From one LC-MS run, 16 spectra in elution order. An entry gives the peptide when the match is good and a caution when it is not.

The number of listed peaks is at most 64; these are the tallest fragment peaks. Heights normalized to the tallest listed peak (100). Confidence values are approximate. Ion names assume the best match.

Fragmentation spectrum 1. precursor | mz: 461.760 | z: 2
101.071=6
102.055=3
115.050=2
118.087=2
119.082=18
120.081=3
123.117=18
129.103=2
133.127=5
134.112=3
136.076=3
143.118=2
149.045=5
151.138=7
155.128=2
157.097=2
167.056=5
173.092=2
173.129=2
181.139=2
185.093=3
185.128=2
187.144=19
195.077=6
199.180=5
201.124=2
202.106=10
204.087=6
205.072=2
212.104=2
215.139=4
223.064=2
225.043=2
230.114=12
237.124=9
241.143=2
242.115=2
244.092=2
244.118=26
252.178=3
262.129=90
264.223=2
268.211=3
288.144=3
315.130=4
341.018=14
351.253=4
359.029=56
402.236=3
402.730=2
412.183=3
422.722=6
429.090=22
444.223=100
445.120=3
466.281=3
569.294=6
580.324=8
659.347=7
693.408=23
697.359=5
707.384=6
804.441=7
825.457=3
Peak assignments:
  151.138 y1 +K(+4.03)
  264.223 y2 +L
  351.253 y3 +S
  466.281 y4 +D
  580.324 y5 +N
  693.408 y6 +L
  230.114 b2 +TQ
  133.127 y1-H2O
  134.112 y1-NH3
  804.441 y7-NH3
  402.236 y7-H2O++
  212.104 b2-H2O
  101.071 immonium Q
ID: TQLNDSLK(+4.03)
Estimated confidence: very likely, 90%
Alternatives: none

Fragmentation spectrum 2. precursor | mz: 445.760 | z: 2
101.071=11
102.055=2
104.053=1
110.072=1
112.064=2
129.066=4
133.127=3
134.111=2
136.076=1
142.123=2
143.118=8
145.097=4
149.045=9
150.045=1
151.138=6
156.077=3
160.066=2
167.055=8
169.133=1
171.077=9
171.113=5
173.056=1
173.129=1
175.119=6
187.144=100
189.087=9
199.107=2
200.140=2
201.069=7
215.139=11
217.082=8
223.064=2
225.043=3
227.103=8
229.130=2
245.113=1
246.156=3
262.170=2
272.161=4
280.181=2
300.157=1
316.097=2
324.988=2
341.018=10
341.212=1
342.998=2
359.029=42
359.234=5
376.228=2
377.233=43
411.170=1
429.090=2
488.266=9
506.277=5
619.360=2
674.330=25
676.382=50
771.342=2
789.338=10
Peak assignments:
  151.138 y1 +K(+4.03)
  280.181 y2 +E
  377.233 y3 +P
  506.277 y4 +E
  619.360 y5 +I
  676.382 y6 +G
  215.139 b2 +TL
  272.161 b3 +G
  133.127 y1-H2O
  134.111 y1-NH3
  262.170 y2-H2O
  488.266 y4-H2O
  187.144 a2
  143.118 internal-LG-CO
  171.113 internal-LG
  199.107 internal-EP-CO
  227.103 internal-EP
  300.157 internal-GIE
  102.055 immonium E
ID: TLGIEPEK(+4.03)
Estimated confidence: near certain, 99%
Alternatives: none

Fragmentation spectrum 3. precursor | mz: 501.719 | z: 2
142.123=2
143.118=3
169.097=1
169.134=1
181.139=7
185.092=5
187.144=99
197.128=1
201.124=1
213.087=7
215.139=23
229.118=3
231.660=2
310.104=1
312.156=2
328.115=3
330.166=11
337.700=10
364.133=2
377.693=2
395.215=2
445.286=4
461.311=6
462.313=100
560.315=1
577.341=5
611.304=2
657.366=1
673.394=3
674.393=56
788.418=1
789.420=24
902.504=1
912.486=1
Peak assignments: -
ID: not identified

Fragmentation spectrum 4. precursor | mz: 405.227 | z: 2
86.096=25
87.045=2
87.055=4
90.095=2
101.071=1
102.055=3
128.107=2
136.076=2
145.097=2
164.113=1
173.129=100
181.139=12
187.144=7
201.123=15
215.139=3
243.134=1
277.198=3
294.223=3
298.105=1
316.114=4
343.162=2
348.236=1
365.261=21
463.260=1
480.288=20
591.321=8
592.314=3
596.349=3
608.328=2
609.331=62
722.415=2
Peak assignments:
  181.139 y1 +R(+6.02)
  294.223 y2 +L
  365.261 y3 +A
  480.288 y4 +D
  609.331 y5 +E
  722.415 y6 +L
  201.123 b2 +SL
  164.113 y1-NH3
  277.198 y2-NH3
  348.236 y3-NH3
  463.260 y4-NH3
  591.321 y5-H2O
  173.129 a2
  215.139 internal-LE-CO
  243.134 internal-LE
  298.105 internal-EDA-H2O
  316.114 internal-EDA
  86.096 immonium L/I
  102.055 immonium E
ID: SLEDALR(+6.02)
Estimated confidence: near certain, 99%
Alternatives: none

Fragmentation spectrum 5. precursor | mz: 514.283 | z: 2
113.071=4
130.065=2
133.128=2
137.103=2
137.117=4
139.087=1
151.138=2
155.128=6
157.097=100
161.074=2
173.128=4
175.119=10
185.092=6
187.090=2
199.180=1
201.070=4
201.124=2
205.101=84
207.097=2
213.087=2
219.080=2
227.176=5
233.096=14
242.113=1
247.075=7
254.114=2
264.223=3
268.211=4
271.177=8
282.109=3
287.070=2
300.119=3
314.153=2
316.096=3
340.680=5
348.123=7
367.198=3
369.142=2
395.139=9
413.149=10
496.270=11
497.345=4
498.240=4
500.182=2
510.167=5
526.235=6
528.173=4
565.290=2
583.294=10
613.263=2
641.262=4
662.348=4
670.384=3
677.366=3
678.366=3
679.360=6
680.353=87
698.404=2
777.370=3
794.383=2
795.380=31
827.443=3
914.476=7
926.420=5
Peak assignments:
  151.138 y1 +K(+4.03)
  264.223 y2 +L
  698.404 y6
  827.443 y7 +E
  914.476 y8 +S
  201.124 b2 +LS
  133.128 y1-H2O
  173.128 a2
ID: LSEDYGVLK(+4.03)
Estimated confidence: toss-up, 60%
Alternatives: none

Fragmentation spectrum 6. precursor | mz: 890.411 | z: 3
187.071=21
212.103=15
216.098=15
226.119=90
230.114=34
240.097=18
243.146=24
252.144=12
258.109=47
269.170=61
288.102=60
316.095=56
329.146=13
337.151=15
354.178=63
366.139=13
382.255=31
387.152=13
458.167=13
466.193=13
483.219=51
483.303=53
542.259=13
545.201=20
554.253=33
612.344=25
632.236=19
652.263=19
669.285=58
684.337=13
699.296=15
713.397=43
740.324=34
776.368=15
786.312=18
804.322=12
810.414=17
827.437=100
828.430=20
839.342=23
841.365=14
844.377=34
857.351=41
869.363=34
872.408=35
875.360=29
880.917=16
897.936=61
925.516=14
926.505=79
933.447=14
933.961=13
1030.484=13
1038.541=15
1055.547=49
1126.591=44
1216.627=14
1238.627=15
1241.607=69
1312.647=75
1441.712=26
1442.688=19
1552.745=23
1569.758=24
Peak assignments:
  269.170 y2 +NK[+8.0142]
  382.255 y3 +L
  483.303 y4 +T
  612.344 y5 +E
  713.397 y6 +T
  827.437 y7 +N
  926.505 y8 +V
  1055.547 y9 +E
  1126.591 y10 +A
  1241.607 y11 +D
  1312.647 y12 +A
  1441.712 y13 +E
  1569.758 y14 +Q
  897.936 y16++ +PQ
  933.447 y17++ +A
  316.095 b2 +SC[+125.0477]
  545.201 b4 +TQ
  632.236 b5 +S
  804.322 b7 +AT
  875.360 b8 +A
  252.144 y2-NH3
  810.414 y7-NH3
  1552.745 y14-NH3
  776.368 y14-H2O++
  786.312 b7-H2O
  857.351 b8-H2O
  288.102 a2
  187.071 internal-AD
  212.103 internal-TQ-H2O
  216.098 internal-QS
  226.119 internal-PQ
  230.114 internal-TQ
  240.097 internal-QE-H2O
  258.109 internal-QE
  329.146 internal-QEA
  354.178 internal-PQQ
  387.152 internal-EADA
  483.219 internal-PQQE
  669.285 internal-PQQEAD
ID: SC[+125.0477]TQSATAPQQEADAEVNTETLNK[+8.0142]
Estimated confidence: very likely, 90%
Alternatives: none

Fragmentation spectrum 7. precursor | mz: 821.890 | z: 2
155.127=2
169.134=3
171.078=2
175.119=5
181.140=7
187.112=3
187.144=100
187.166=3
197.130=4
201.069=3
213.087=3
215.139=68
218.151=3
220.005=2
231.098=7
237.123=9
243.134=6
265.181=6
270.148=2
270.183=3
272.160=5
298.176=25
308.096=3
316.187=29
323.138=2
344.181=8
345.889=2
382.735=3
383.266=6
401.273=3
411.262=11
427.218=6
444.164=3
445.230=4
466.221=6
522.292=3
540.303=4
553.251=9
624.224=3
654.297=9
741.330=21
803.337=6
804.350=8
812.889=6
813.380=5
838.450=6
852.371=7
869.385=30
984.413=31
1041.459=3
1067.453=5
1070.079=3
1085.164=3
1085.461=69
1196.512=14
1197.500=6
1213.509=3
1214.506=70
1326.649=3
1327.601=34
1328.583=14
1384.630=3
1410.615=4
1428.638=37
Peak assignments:
  181.140 y1 +R[+6.0201]
  466.221 y3 +GC[+125.0477]
  553.251 y4 +S
  654.297 y5 +T
  741.330 y6 +S
  869.385 y7 +Q
  984.413 y8 +D
  1085.461 y9 +T
  1214.506 y10 +E
  1327.601 y11 +L
  1428.638 y12 +T
  215.139 b2 +TL
  316.187 b3 +T
  1067.453 y9-H2O
  197.130 b2-H2O
  298.176 b3-H2O
  411.262 b4-H2O
  540.303 b5-H2O
  187.144 a2
  812.889 prec-H2O++
  813.380 prec-NH3++
  213.087 internal-ET-H2O
  231.098 internal-ET
  243.134 internal-LE
  344.181 internal-TLE
  445.230 internal-TLET
ID: TLTLETDQSTSGC[+125.0477]R[+6.0201]
Estimated confidence: very likely, 90%
Alternatives: none

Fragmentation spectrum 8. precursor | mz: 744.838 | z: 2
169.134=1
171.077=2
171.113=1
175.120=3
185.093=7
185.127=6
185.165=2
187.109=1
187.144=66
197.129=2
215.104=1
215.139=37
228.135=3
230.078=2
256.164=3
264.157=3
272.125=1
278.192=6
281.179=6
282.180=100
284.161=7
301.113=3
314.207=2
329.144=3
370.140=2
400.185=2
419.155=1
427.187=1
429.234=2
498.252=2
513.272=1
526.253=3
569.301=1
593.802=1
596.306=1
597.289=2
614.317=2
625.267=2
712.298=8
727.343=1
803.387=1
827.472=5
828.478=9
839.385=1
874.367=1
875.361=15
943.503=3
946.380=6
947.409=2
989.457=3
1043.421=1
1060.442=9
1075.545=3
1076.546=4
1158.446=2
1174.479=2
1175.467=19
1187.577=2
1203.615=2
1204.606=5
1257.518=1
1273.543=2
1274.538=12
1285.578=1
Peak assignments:
  185.127 y1 +R[+10.0083]
  282.180 y2 +P
  625.267 y4 +C[+125.0477]D
  712.298 y5 +S
  875.361 y6 +Y
  1060.442 y8 +NA
  1175.467 y9 +D
  1274.538 y10 +V
  215.139 b2 +TL
  314.207 b3 +V
  429.234 b4 +D
  614.317 b6 +NA
  1043.421 y8-NH3
  1158.446 y9-NH3
  1257.518 y10-NH3
  197.129 b2-H2O
  526.253 b5-NH3
  596.306 b6-H2O
  597.289 b6-NH3
  187.144 a2
  187.109 internal-VD-CO
  215.104 internal-VD
  230.078 internal-DN
  301.113 internal-DNA
  329.144 internal-VDN
  400.185 internal-VDNA
ID: TLVDNAYSC[+125.0477]DPR[+10.0083]
Estimated confidence: very likely, 90%
Alternatives: none

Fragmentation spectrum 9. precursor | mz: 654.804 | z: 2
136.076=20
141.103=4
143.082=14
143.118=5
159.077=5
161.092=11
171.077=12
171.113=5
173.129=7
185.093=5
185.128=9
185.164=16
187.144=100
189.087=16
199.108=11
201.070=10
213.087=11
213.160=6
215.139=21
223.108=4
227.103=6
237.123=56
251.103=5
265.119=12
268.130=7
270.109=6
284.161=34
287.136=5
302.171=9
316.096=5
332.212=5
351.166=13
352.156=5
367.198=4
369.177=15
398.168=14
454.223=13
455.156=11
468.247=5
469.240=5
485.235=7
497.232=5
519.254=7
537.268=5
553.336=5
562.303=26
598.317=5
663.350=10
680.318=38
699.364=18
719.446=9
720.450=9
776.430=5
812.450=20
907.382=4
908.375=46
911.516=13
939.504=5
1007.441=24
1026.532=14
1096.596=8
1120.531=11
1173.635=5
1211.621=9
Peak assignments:
  454.223 y3 +C[+125.0477]AK[+8.0142]
  680.318 y5 +PE
  908.375 y6 +C[+125.0477]
  1007.441 y7 +V
  1120.531 y8 +L
  189.087 b2 +ST
  302.171 b3 +L
  171.077 b2-H2O
  284.161 b3-H2O
  161.092 a2
ID: STLVC[+125.0477]PEC[+125.0477]AK[+8.0142]
Estimated confidence: likely, 70%
Alternatives: none

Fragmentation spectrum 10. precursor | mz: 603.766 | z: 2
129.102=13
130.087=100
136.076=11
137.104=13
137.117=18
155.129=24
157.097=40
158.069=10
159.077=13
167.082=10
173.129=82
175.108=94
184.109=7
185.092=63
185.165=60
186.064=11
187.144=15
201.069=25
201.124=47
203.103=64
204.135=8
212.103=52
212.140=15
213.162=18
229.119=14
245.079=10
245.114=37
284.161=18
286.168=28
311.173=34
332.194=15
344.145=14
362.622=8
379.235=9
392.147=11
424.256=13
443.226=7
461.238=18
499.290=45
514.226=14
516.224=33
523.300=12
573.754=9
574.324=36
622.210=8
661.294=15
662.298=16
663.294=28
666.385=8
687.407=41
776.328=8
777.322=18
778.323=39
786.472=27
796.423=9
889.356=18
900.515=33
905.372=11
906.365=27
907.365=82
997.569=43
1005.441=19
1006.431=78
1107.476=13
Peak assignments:
  155.129 y1 +K[+8.0142]
  286.168 y2 +M
  514.226 y3 +C[+125.0477]
  661.294 y4 +F
  776.328 y5 +D
  905.372 y6 +E
  203.103 b2 +TT
  137.117 y1-H2O
  185.092 b2-H2O
  284.161 b3-H2O
  175.108 a2
ID: TTVEDFC[+125.0477]MK[+8.0142]
Estimated confidence: very likely, 90%
Alternatives: none

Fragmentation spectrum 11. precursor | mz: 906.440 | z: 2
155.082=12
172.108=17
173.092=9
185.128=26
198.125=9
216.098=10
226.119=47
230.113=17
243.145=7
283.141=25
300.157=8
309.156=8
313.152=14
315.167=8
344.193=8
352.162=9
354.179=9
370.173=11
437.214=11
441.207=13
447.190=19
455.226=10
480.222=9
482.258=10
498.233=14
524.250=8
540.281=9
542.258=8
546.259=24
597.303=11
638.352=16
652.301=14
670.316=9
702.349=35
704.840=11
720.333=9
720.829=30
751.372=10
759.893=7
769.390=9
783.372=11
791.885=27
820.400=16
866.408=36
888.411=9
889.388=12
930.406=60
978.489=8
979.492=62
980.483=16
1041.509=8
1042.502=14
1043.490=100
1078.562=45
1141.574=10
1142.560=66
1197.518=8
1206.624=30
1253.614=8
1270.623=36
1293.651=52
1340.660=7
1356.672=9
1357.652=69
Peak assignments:
  185.128 y1 +R[+10.0083]
  300.157 y2 +D
  447.190 y3 +M[+15.9949]
  546.259 y4 +V
  702.349 y6 +GV
  930.406 y7 +C[+125.0477]
  1043.490 y8 +L
  1142.560 y9 +V
  1270.623 y10 +Q
  1357.652 y11 +S
  791.885 y13++ +PQ
  820.400 y14++ +G
  173.092 b2 +TA
  230.113 b3 +G
  455.226 b5 +PQ
  542.258 b6 +S
  670.316 b7 +Q
  769.390 b8 +V
  482.258 y4-CH4SO
  638.352 y6-CH4SO
  866.408 y7-CH4SO
  979.492 y8-CH4SO
  1078.562 y9-CH4SO
  1206.624 y10-CH4SO
  1293.651 y11-CH4SO
  783.372 y13-NH3++
  155.082 b2-H2O
  309.156 b4-H2O
  437.214 b5-H2O
  524.250 b6-H2O
  652.301 b7-H2O
  751.372 b8-H2O
  198.125 internal-PQ-CO
  216.098 internal-QS
  226.119 internal-PQ
  283.141 internal-GPQ
  313.152 internal-PQS
  315.167 internal-SQV
  354.179 internal-AGPQ
  370.173 internal-GPQS
  441.207 internal-PQSQ
  540.281 internal-PQSQV
ID: TAGPQSQVLC[+125.0477]GVVM[+15.9949]DR[+10.0083]
Estimated confidence: very likely, 90%
Alternatives: none

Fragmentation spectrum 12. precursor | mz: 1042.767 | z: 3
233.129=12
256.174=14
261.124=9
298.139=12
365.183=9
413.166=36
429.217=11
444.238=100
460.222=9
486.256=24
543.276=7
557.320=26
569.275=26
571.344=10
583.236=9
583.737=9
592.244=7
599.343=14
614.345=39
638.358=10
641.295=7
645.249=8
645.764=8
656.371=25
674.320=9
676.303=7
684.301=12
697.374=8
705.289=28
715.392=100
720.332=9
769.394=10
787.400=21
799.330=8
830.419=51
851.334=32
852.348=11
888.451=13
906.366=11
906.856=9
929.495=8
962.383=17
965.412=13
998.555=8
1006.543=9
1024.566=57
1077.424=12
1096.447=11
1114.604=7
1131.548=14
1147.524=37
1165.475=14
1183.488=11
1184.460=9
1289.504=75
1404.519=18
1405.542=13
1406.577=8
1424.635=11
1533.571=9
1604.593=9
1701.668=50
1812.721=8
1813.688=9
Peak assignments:
  365.183 y3 +SMK
  569.275 y5 +GF
  684.301 y6 +D
  799.330 y7 +D
  962.383 y8 +Y
  1077.424 y9 +D
  1289.504 y11 +PD
  645.249 y11++
  1404.519 y12 +D
  1533.571 y13 +E
  1604.593 y14 +A
  1701.668 y15 +P
  851.334 y15++
  705.289 b5
  965.412 b7 +PY
  1096.447 b8 +M
  1183.488 b9 +S
  592.244 b9++
  1424.635 b11 +IQ
  261.124 y2-NH3
  1812.721 y16-NH3
  906.366 y16-H2O++
  906.856 y16-NH3++
  641.295 b5-CH4SO
  1165.475 b9-H2O
  583.236 b9-H2O++
  583.737 b9-NH3++
  298.139 internal-PAE
  413.166 internal-PAED
  460.222 internal-MSIQ
ID: M(+15.99)EK(+114.04)GEPYMSIQPAEDPDDYDDGFSMK via the M+1 peak
Estimated confidence: near certain, 98%
Alternatives: none

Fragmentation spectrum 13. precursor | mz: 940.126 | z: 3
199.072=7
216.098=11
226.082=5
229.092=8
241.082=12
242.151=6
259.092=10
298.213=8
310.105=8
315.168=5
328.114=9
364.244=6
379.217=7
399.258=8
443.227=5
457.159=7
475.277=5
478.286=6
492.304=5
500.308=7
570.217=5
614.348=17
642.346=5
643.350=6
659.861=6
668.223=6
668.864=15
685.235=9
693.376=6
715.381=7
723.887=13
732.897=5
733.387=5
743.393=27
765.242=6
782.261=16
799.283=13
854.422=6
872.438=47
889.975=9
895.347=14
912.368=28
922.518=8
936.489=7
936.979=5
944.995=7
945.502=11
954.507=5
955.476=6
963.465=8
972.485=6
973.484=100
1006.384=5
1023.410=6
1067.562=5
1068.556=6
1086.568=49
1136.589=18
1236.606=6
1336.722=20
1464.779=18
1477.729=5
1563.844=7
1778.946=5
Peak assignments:
  733.387 y6
  963.465 y8 +TE
  659.861 y10++ +K(+114.04)L
  723.887 y11++ +Q
  944.995 y15++
  216.098 b2 +QS
  715.381 y6-H2O
  872.438 y14-NH3++
  936.489 y15-NH3++
  199.072 b2-NH3
  328.114 b3-NH3
  457.159 b4-NH3
  570.217 b5-H2O
  685.235 b6-NH3
  799.283 b7-NH3
  912.368 b8-NH3
  315.168 internal-SQV
  443.227 internal-NLQS
  945.502 y15++ isotope
ID: QSEENNNLQSQVQK(+114.04)LTEENTTLR via the M+1 peak
Estimated confidence: likely, 75%
Alternatives: QSEENNN(+0.98)LQSQVQK(+114.04)LTEENTTLR (long shot, 5%)
Either deamidation, or the instrument picked a heavier isotope.

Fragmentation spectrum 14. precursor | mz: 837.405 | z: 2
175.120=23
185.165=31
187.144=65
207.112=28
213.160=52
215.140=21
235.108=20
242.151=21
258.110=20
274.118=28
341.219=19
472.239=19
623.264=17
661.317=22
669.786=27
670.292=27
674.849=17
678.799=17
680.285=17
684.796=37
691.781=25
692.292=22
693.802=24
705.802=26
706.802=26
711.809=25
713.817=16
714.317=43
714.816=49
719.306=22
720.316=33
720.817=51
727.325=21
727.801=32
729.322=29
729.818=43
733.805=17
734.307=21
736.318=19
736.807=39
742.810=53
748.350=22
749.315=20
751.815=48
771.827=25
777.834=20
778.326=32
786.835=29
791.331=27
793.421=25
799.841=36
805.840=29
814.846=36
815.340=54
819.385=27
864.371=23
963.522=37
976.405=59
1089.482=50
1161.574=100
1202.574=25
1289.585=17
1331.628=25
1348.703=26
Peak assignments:
  661.317 y5
  748.350 y6 +S
  976.405 y7 +C[+125.0477]
  1089.482 y8 +L
  1202.574 y9 +L
  1331.628 y10 +E
  215.140 b2 +TI
  472.239 b4 +QE
  187.144 a2
ID: TIQELLC[+125.0477]SPSEYR[+10.0083]
Estimated confidence: very likely, 90%
Alternatives: none

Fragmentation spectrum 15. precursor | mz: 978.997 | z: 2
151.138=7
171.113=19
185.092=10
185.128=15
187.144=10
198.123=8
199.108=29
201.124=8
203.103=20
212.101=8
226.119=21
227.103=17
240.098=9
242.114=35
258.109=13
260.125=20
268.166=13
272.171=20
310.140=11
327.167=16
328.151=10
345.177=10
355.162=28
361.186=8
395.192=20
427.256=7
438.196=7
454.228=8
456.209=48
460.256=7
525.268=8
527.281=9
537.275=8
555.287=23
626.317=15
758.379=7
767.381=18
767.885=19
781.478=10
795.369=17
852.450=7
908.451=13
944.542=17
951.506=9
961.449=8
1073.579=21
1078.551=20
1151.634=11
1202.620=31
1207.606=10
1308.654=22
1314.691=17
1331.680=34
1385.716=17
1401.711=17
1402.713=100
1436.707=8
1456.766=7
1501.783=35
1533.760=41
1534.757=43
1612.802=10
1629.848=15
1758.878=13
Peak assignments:
  185.128 y1 +R(+10.01)
  427.256 y3 +EL
  781.478 y6 +LLQ
  944.542 y7 +Y
  1073.579 y8 +E
  1202.620 y9 +E
  1331.680 y10 +E
  1402.713 y11 +A
  1501.783 y12 +V
  1629.848 y13 +Q
  1758.878 y14 +E
  199.108 b2 +TP
  328.151 b3 +E
  456.209 b4 +Q
  555.287 b5 +V
  626.317 b6 +A
  1612.802 y13-NH3
  310.140 b3-H2O
  438.196 b4-H2O
  537.275 b5-H2O
  171.113 a2
  527.281 a5
  227.103 internal-PE
  240.098 internal-EQ-H2O
  258.109 internal-EQ
  355.162 internal-PEQ
  454.228 internal-PEQV
  525.268 internal-PEQVA
ID: TPEQVAEEEYLLQELR(+10.01)
Estimated confidence: near certain, 99%
Alternatives: none

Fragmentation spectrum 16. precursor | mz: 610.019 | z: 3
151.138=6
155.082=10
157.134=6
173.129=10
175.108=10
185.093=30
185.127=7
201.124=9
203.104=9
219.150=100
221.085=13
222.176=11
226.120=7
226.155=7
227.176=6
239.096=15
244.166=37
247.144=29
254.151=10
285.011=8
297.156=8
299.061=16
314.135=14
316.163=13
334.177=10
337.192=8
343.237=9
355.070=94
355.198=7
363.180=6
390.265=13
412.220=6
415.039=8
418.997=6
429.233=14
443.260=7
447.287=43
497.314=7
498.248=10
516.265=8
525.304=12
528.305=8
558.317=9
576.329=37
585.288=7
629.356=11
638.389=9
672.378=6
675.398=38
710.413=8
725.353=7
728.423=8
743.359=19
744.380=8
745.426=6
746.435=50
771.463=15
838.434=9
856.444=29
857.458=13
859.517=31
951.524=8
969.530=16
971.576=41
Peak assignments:
  151.138 y1 +K(+4.03)
  222.176 y2 +A
  390.265 y4 +PA
  447.287 y5 +G
  576.329 y6 +E
  675.398 y7 +V
  746.435 y8 +A
  859.517 y9 +L
  203.104 b2 +TT
  585.288 b6
  743.359 b8 +TG
  856.444 b9 +L
  969.530 b10 +L
  558.317 y6-H2O
  728.423 y8-H2O
  185.093 b2-H2O
  314.135 b3-H2O
  725.353 b8-H2O
  838.434 b9-H2O
  951.524 b10-H2O
  175.108 a2
  226.120 internal-GPA
  254.151 internal-PGV
  297.156 internal-GPAA
  355.198 internal-PGVT
  412.220 internal-PGVTG
  525.304 internal-PGVTGL
ID: TTEPGVTGLLLAVEGPAAK(+4.03)
Estimated confidence: near certain, 99%
Alternatives: none

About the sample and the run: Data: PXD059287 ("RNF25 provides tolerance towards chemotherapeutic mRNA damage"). organism=Homo sapiens. Sample conditions: strain: HAP1; material: cells; dose: 5 µM; time: 4 hours; extract: diGly (ubiquitin remnant) peptide enrichment. Peptides were produced with trypsin as the protease. For these measurements the instrument was Q Exactive Plus and fragmentation was done by HCD.